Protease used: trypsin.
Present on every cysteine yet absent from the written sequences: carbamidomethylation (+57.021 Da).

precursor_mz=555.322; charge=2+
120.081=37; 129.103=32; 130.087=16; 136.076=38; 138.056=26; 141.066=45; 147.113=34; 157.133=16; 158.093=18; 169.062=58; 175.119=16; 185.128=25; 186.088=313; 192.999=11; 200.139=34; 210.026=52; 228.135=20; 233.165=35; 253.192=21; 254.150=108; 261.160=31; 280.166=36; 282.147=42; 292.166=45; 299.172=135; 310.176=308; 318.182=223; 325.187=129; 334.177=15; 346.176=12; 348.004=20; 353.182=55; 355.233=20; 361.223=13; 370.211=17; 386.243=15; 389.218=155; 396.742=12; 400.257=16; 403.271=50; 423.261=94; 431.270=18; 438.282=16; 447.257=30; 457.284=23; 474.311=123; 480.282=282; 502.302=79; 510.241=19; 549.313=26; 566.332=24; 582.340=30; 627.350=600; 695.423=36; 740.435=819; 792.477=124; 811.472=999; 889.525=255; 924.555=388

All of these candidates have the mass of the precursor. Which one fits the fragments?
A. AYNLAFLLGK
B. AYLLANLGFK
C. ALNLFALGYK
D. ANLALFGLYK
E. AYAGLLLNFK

D
Totals of matched b and y ions: 1 for A, 2 for B, 6 for C, 11 for D and 1 for E.

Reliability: 99%
Marked peaks:
mz,ion
147.113,y1
310.176,y2
423.261,y3
480.282,y4
627.350,y5
740.435,y6
811.472,y7
924.555,y8
186.088,b2
299.172,b3
370.211,b4
129.103,y1-H2O
130.087,y1-NH3
292.166,y2-H2O
169.062,b2-NH3
282.147,b3-NH3
353.182,b4-NH3
158.093,a2
157.133,int(LA-CO)
185.128,int(LA)
200.139,int(NL-CO)
228.135,int(NL)
233.165,int(LF-CO)
261.160,int(LF)
318.182,int(LFG)
334.177,int(GLY)
389.218,int(ALFG)
120.081,immonium F
136.076,immonium Y